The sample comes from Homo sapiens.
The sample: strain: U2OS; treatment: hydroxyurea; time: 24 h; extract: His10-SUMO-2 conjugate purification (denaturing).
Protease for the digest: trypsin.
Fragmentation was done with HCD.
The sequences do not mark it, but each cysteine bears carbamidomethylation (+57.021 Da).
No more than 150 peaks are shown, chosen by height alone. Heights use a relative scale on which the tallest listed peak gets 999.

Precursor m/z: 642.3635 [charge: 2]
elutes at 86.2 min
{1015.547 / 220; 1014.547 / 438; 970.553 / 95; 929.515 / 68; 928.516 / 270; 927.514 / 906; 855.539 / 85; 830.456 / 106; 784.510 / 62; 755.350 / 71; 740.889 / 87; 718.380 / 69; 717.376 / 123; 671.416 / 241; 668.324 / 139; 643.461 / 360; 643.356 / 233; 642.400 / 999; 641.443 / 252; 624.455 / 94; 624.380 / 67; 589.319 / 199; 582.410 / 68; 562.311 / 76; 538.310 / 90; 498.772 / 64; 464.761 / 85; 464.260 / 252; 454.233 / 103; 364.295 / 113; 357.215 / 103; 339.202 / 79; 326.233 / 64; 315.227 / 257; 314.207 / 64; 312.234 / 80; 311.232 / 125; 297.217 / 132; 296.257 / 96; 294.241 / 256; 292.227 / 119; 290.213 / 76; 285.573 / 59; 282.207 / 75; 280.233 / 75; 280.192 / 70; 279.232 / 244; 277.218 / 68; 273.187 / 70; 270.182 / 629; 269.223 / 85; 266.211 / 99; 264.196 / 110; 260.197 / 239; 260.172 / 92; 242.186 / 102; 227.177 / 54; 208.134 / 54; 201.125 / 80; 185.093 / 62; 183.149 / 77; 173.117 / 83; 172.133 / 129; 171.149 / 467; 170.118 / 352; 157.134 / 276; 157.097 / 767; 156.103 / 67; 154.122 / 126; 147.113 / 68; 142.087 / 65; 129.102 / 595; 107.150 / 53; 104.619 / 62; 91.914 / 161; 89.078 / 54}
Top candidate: [Carbamyl]-LLSPLQDVDIK
Confidence: high, 99%
Competing matches: n/a
Chemical formula: C57H98N14O19
Mass error: -0.6 ppm
Explained intensity: 44%
Bond coverage: 8 of 10
Source protein: Lysine-specific demethylase 5B (KDM5B, Q9UGL1)
Residues: 1167-1177
Organism: Homo sapiens
Observed mass: 1282.712 Da
Order taken from the database: D7-D9
What each peak is: a1 = 129.102 | y1 = 147.113 | b1 = 157.097 | internal SP = 185.093 | internal LS = 201.125 | a2 = 242.186 | y2 = 260.197 | b2 = 270.182 | b3-H2O = 339.202 | b3 = 357.215 | internal PLQD = 454.233 | y8²⁺ = 464.260 | y8²⁺ isotope = 464.761 | y9-H2O²⁺ = 498.772 | y5 = 589.319 | internal PLQDVD = 668.324 | y6 = 717.376 | y6 isotope = 718.380 | y7 = 830.456 | y8 = 927.514 | y8 isotope = 928.516 | y8 2nd isotope = 929.515 | y9 = 1014.547 | y9 isotope = 1015.547